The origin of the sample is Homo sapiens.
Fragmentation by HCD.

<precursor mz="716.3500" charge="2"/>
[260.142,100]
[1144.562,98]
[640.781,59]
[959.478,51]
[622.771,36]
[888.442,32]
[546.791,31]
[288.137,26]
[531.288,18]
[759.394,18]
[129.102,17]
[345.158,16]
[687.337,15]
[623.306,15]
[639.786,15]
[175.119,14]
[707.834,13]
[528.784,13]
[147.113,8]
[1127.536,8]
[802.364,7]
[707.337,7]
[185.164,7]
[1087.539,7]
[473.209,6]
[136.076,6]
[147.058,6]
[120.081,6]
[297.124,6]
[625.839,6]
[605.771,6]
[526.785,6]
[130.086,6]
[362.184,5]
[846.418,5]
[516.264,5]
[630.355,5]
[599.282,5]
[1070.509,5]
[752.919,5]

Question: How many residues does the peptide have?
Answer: Peptide length = 12 residues.

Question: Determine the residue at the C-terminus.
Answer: Arginine (R).

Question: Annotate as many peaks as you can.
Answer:
* 175.12 = y1 +R
* 531.29 = y4 +VQE
* 630.36 = y5 +V
* 759.39 = y6 +E
* 888.44 = y7 +E
* 959.48 = y8 +A
* 1087.54 = y9 +Q
* 1144.56 = y10 +G
* 288.14 = b2 +(+43.01)-ML
* 345.16 = b3 +G
* 1070.51 = y9-NH3
* 1127.54 = y10-NH3
* 147.06 = a1
* 260.14 = a2
* 707.34 = p-H2O²⁺
* 707.83 = p-NH3²⁺

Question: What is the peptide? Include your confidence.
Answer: {"(+43.01)-MLGQAEEVVQER": "99%"}

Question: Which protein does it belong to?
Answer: T-complex protein 1 subunit alpha (TCP1, P17987), residues 344 to 355.

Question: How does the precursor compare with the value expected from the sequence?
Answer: Calculation gives m/z 716.3485, hence an error of +2.1 ppm.